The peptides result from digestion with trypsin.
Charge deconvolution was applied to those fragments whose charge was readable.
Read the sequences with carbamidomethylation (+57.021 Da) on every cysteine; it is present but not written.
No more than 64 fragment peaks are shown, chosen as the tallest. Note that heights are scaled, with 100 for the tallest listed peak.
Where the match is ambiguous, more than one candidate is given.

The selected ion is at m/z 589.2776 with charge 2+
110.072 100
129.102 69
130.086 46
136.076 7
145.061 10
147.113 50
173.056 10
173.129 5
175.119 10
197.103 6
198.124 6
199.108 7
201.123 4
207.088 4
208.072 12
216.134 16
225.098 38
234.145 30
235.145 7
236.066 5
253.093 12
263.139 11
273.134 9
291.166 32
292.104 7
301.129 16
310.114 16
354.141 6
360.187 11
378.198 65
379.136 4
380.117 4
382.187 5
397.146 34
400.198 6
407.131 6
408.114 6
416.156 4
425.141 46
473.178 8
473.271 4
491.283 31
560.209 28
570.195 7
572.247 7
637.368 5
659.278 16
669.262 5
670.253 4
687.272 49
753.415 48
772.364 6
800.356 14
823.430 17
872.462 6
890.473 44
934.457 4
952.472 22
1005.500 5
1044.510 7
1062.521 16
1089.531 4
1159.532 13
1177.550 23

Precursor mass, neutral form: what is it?
With 1.00728 as the proton mass, (m/z − 1.00728) × 2 = 1176.541 Da.

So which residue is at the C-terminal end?
K (lysine).

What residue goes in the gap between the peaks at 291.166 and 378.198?
The gap is 87.032, which matches serine (S), residue mass 87.032.

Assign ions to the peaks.
147.113 y1 | 234.145 y2 | 291.166 y3 | 378.198 y4 | 491.283 y5 | 753.415 y7 | 890.473 y8 | 1005.500 y9 | 1062.521 y10 | 173.056 b2 | 425.141 b4 | 687.272 b6 | 800.356 b7 | 129.102 y1-H2O | 130.086 y1-NH3 | 216.134 y2-H2O | 360.187 y4-H2O | 473.271 y5-H2O | 872.462 y8-H2O | 1044.510 y10-H2O | 407.131 b4-H2O | 570.195 b5-H2O | 669.262 b6-H2O | 145.061 a2 | 397.146 a4 | 659.278 a6 | 772.364 a7 | 1177.550 parent | 173.129 int IS-CO | 201.123 int IS | 225.098 int DH-CO | 235.145 int YV-CO | 253.093 int DH | 263.139 int YV | 273.134 int HY-CO | 301.129 int HY | 310.114 int GDH | 400.198 int HYV | 416.156 int DHY | 473.178 int GDHY | 110.072 imm H | 136.076 imm Y

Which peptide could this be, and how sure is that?
1) DGDHYVISGSK: almost certain

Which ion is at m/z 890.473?
m/z 890.473 = y8; the last 8 residues (HYVISGSK), charge 1+.